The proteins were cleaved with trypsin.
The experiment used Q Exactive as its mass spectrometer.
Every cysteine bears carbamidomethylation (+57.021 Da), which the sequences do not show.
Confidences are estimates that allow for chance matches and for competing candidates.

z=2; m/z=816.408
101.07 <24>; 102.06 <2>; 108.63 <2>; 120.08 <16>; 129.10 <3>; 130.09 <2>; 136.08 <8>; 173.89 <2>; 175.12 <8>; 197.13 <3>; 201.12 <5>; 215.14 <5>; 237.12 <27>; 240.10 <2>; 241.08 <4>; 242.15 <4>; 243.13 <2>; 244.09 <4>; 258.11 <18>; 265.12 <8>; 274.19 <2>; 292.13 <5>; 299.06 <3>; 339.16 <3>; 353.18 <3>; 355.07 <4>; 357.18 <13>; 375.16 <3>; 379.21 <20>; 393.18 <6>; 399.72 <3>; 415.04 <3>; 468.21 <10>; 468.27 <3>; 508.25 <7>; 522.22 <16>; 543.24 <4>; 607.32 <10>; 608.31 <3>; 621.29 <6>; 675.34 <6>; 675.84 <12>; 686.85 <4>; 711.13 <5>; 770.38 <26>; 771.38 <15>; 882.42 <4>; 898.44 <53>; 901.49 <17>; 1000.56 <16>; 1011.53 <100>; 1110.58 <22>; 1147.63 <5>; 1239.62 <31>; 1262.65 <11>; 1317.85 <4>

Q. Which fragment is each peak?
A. 175.12 [y1 +R]; 379.21 [y3 +GF]; 508.25 [y4 +E]; 607.32 [y5 +V]; 770.38 [y6 +Y]; 898.44 [y7 +Q]; 1011.53 [y8 +I]; 1110.58 [y9 +V]; 1239.62 [y10 +E]; 265.12 [b2 +TY]; 393.18 [b3 +Q]; 522.22 [b4 +E]; 621.29 [b5 +V]; 675.34 [y11-H2O^2]; 675.84 [y11-NH3^2]; 375.16 [b3-H2O]; 237.12 [a2]; 240.10 [internal-QE-H2O]; 242.15 [internal-IQ]; 258.11 [internal-QE]; 292.13 [internal-YQ]; 339.16 [internal-QEV-H2O]; 357.18 [internal-QEV]; 101.07 [immonium Q]; 102.06 [immonium E]; 120.08 [immonium F]; 136.08 [immonium Y]

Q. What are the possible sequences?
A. TYQEVIQYVEGFR
ID confidence: confident, 99%

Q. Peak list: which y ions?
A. y1, y3, y4, y5, y6, y7, y8, y9 and y10.

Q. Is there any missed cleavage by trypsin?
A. No missed cleavages.